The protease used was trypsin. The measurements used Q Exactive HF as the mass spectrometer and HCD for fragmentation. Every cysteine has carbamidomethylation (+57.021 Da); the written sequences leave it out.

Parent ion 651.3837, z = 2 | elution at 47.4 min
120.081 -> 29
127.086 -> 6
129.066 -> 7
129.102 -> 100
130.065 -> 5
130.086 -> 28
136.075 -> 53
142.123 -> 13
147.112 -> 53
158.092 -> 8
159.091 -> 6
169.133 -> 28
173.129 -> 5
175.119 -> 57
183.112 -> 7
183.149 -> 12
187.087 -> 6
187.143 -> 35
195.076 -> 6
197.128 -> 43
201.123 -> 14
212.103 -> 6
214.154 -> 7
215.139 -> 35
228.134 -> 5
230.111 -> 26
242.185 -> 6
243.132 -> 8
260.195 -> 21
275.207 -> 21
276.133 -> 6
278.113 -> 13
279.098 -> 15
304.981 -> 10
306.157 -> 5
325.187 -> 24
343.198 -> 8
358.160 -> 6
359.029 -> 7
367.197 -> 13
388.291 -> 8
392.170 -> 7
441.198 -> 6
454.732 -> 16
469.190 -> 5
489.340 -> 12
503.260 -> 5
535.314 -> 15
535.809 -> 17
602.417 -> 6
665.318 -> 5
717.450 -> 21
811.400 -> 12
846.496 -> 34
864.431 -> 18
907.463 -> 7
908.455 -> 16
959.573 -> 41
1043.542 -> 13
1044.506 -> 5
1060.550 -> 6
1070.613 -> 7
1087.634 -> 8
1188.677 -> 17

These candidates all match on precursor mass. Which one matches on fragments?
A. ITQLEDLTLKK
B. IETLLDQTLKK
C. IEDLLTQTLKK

Answer: A, ITQLEDLTLKK.

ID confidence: 0.99
Fragment ions: 129.102 y1-H2O; 130.086 y1-NH3; 147.112 y1; 187.143 a2; 197.128 b2-H2O; 212.103 TQ-H2O internal; 215.139 b2; 230.111 TQ internal; 242.185 LK internal; 243.132 LE internal; 275.207 y2; 325.187 b3-H2O; 343.198 b3; 358.160 LED internal; 388.291 y3; 489.340 y4; 535.314 y9-H2O^2; 535.809 y9-NH3^2; 602.417 y5; 717.450 y6; 846.496 y7; 959.573 y8; 1070.613 y9-NH3; 1087.634 y9; 1188.677 y10